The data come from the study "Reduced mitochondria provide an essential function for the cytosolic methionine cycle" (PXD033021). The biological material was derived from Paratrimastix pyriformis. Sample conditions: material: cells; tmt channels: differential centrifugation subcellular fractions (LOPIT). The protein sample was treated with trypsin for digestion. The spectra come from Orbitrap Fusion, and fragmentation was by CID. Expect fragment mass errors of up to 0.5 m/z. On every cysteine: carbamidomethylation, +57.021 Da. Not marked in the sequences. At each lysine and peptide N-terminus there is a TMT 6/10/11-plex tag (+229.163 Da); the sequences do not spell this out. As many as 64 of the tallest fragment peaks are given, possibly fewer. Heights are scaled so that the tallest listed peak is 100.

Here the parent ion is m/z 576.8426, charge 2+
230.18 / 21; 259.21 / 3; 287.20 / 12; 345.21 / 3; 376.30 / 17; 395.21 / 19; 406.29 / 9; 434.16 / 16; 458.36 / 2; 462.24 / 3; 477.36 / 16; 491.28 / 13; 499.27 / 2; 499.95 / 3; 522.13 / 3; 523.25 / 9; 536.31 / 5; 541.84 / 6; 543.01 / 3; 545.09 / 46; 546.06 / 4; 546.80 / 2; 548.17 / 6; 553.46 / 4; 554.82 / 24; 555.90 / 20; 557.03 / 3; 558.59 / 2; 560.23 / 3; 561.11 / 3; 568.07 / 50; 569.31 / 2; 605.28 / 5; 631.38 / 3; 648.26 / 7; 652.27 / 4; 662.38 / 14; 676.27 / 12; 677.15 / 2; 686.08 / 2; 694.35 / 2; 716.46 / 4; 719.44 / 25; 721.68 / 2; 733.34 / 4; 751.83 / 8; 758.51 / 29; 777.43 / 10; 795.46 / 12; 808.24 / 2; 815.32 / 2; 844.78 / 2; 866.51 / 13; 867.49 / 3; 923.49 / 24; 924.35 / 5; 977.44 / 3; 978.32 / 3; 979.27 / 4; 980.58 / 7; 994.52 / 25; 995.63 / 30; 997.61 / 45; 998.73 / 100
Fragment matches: a1 259.21, b1 287.20, y1 376.30, a2 406.29, b2 or y6++ 434.16, y2 477.36, b3 491.28, parent-H2O++ 568.07, y3 605.28, y4 662.38, b5 676.27, b5 isotope 677.15, y5 719.44, b6 777.43, y6 866.51, y6 isotope 867.49
Peptide matches:
1. GFGGQTK (confident)
Modifications: only the fixed ones
Monoisotopic mass: 1151.6705 Da
Error: +0.2 ppm
Explained intensity: 29%
Backbone bonds with an ion: 6 of 6
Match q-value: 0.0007
Source protein: Ribosomal protein L36A (PAPYR_417, A0ABQ8UYG6)
Taxon: Paratrimastix pyriformis